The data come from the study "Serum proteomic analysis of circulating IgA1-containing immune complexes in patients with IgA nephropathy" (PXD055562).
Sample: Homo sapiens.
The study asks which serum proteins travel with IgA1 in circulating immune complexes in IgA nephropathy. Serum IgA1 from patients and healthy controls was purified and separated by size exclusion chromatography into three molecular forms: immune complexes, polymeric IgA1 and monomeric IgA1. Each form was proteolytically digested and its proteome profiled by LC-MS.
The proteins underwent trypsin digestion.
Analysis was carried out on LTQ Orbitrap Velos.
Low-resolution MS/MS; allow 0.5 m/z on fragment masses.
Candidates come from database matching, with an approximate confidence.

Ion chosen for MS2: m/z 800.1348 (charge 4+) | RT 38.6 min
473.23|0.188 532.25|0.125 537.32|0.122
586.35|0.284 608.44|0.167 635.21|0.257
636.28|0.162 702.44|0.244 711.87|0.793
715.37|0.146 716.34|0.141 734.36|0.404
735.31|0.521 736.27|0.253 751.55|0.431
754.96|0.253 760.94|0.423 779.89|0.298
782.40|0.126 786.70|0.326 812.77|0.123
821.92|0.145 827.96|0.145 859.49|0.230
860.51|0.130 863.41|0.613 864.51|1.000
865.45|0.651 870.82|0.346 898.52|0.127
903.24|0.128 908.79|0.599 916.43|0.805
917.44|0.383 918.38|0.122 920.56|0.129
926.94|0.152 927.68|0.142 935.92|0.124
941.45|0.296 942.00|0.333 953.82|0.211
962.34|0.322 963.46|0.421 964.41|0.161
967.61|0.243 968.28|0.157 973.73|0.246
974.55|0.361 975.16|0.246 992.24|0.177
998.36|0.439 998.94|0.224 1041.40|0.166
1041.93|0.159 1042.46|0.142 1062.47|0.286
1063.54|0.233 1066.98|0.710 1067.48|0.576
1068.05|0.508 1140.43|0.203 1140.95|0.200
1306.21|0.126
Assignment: NIAKDSMTVCWNRPDSDGGSEIIGYIVEK
Confidence in the match: uncertain, 50%
Annotated peaks: 734.36: y14^2, 975.16: y18^2, 779.89: y21^3, 967.61: b17^2, 942.00: b26^3, 532.25: b10^2 or y9^2